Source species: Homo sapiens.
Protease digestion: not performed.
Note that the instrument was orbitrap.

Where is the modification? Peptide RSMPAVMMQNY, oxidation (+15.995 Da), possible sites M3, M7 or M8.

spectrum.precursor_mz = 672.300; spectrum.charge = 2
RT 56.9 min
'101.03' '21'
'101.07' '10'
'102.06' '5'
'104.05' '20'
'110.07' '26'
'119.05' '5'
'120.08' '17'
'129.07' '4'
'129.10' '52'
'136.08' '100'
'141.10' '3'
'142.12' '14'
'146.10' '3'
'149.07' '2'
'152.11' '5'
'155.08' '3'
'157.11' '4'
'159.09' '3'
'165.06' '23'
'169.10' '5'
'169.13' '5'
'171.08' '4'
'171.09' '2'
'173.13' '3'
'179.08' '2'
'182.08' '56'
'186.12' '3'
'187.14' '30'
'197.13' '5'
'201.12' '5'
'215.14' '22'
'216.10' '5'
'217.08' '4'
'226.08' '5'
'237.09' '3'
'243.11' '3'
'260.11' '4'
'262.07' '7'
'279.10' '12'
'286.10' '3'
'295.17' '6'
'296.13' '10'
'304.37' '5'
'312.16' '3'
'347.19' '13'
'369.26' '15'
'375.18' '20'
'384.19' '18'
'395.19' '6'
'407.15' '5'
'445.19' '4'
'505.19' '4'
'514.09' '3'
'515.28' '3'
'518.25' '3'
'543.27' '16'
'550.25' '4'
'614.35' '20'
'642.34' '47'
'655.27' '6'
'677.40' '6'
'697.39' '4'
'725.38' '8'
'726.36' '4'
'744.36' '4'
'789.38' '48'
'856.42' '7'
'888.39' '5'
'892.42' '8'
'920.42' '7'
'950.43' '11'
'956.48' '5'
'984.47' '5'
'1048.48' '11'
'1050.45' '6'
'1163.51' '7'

Site: M7. Peptide: RSMPAVM(ox)MQNY. Supporting ion data: b7++ at 395.19 and b7 at 789.38. Fit: M7, not M8. M7 accounts for b3 at 375.18, b5 at 543.27 and b6 at 642.34, which M3 cannot do.

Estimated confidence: near certain, 99%
Annotated peaks:
Q immonium	101.07
M immonium	104.05
Y immonium	136.08
internal PA-CO	141.10
internal PA	169.10
y1	182.08
internal QN	243.11
internal MQ	260.11
y2-NH3	279.10
y2	296.13
a3	347.19
b3	375.18
b7++	395.19
a5	515.28
b5	543.27
a6	614.35
b6	642.34
b7-CH4SO	725.38
b7	789.38
b8-CH4SO	856.42
a8	892.42
b8	920.42
b9	1048.48